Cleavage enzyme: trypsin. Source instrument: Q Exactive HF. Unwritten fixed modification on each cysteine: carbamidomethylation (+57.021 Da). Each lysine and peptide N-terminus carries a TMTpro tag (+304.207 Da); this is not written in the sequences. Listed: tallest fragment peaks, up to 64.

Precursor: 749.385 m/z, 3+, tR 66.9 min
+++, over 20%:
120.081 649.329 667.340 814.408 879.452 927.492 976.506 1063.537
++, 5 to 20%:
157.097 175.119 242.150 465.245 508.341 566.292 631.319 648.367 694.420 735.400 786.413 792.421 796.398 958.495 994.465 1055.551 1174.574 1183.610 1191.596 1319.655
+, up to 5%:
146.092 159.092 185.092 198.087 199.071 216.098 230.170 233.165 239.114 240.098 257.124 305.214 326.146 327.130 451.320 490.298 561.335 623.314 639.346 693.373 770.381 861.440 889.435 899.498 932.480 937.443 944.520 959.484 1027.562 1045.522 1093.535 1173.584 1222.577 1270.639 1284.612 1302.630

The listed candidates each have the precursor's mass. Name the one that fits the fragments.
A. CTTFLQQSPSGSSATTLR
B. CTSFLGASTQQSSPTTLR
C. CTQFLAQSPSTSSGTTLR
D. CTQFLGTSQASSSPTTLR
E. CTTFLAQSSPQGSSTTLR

CTTFLQQSPSGSSATTLR, choice A.

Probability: 0.99
Fragment assignments:
175.119	y1
490.298	y4
561.335	y5
648.367	y6
735.400	y7
792.421	y8
879.452	y9
976.506	y10
1063.537	y11
1191.596	y12
1319.655	y13
465.245	b1
566.292	b2
667.340	b3
814.408	b4
927.492	b5
1055.551	b6
1183.610	b7
1270.639	b8
861.440	y9-H2O
958.495	y10-H2O
959.484	y10-NH3
1045.522	y11-H2O
1173.584	y12-H2O
1174.574	y12-NH3
1302.630	y13-NH3
649.329	b3-H2O
796.398	b4-H2O
639.346	a3
786.413	a4
899.498	a5
1027.562	a6
157.097	internal SP-CO
185.092	internal SP
198.087	internal QS-H2O
216.098	internal QS
242.150	internal LQ
257.124	internal QQ
120.081	immonium F
305.214	cleaved tag